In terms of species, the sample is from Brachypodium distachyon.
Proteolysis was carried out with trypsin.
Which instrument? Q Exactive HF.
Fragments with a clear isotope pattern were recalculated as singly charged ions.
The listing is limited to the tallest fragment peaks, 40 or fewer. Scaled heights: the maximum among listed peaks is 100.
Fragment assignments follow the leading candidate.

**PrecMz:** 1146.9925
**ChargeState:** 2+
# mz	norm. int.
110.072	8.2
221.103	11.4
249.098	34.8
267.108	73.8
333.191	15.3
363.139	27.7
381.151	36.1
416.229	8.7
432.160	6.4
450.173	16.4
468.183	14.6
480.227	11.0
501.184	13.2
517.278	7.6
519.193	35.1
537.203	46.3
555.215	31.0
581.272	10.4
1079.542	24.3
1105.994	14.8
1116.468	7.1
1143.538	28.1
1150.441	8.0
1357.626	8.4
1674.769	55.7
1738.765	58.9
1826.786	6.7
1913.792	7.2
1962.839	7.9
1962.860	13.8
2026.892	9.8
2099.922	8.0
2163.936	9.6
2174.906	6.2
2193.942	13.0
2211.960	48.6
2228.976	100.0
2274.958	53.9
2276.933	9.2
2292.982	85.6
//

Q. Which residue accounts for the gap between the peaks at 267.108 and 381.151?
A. Measured gap 114.043 versus residue mass 114.043: a match to asparagine (N).

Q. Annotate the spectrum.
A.
- immonium H, 110.072
- b2-H2O, 249.098
- b2, 267.108
- y2, 333.191
- b3-H2O, 363.139
- b3, 381.151
- y3-CH4SO, 416.229
- b4-H2O, 450.173
- b4, 468.183
- y3, 480.227
- y4-CH4SO, 517.278
- b5-H2O, 537.203
- b5, 555.215
- y4, 581.272
- y8-CH4SO, 1079.542
- y8, 1143.538
- b10, 1150.441
- y10-CH4SO, 1357.626
- y13-CH4SO, 1674.769
- y13, 1738.765
- y17-CH4SO, 2099.922
- y17, 2163.936
- parent, 2292.982

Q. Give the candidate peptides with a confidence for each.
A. EHNSSPGYYDGRYWTM(+15.99)WK
Probability correct: 99%
Other possibilities: none found

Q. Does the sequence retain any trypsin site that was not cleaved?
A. 1 skipped, after R12.

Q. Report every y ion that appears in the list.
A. y2, y3, y4, y8, y13 and y17.